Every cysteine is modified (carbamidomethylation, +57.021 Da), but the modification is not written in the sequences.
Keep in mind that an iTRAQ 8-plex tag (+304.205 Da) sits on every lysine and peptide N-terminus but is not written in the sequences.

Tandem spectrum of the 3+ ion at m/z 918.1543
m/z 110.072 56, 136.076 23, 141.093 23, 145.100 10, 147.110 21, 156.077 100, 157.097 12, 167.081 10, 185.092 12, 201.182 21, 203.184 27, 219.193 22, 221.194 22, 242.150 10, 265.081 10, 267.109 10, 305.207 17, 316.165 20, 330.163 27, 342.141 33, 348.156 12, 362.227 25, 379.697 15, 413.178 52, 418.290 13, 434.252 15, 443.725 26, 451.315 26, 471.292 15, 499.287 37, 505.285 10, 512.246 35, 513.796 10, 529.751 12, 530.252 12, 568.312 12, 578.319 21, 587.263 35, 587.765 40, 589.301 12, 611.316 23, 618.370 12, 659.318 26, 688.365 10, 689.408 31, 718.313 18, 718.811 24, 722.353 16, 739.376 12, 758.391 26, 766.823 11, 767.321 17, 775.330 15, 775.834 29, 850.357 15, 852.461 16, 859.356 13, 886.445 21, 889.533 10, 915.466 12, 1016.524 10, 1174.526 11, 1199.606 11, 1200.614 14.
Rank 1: ITQIEHEVSSSGQEVQSSAK
P(correct): 45%
Next best: none in contention
Observed mass: 2751.441 Da
Explained peaks:
m/z 110.072 56 = imm. H, 136.076 23 = ?, 141.093 23 = ?, 145.100 10 = ?, 147.110 21 = ?, 156.077 100 = ?, 157.097 12 = ?, 167.081 10 = ?, 185.092 12 = ?, 201.182 21 = ?, 203.184 27 = ?, 219.193 22 = ?, 221.194 22 = ?, 242.150 10 = ?, 265.081 10 = ?, 267.109 10 = ?, 305.207 17 = ?, 316.165 20 = ?, 330.163 27 = ?, 342.141 33 = ?, 348.156 12 = ?, 362.227 25 = ?, 379.697 15 = ?, 413.178 52 = ?, 418.290 13 = b1, 434.252 15 = ?, 443.725 26 = ?, 451.315 26 = y1, 471.292 15 = ?, 499.287 37 = ?, 505.285 10 = b6-NH3++, 512.246 35 = ?, 513.796 10 = b6++, 529.751 12 = ?, 530.252 12 = ?, 568.312 12 = ?, 578.319 21 = b7++, 587.263 35 = ?, 587.765 40 = ?, 589.301 12 = ?, 611.316 23 = ?, 618.370 12 = ?, 659.318 26 = ?, 688.365 10 = ?, 689.408 31 = ?, 718.313 18 = ?, 718.811 24 = ?, 722.353 16 = ?, 739.376 12 = ?, 758.391 26 = b11++, 766.823 11 = ?, 767.321 17 = ?, 775.330 15 = ?, 775.834 29 = ?, 850.357 15 = ?, 852.461 16 = ?, 859.356 13 = ?, 886.445 21 = ?, 889.533 10 = b5, 915.466 12 = b14++, 1016.524 10 = ?, 1174.526 11 = ?, 1199.606 11 = ?, 1200.614 14 = ?.

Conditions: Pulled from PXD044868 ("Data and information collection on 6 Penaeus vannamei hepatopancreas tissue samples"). The sample comes from Penaeus vannamei. Conditions of this sample: material: hepatopancreas; treatment: white spot syndrome virus infection; time: 12 h post infection. The sample was digested using trypsin. Source instrument: Q Exactive HF.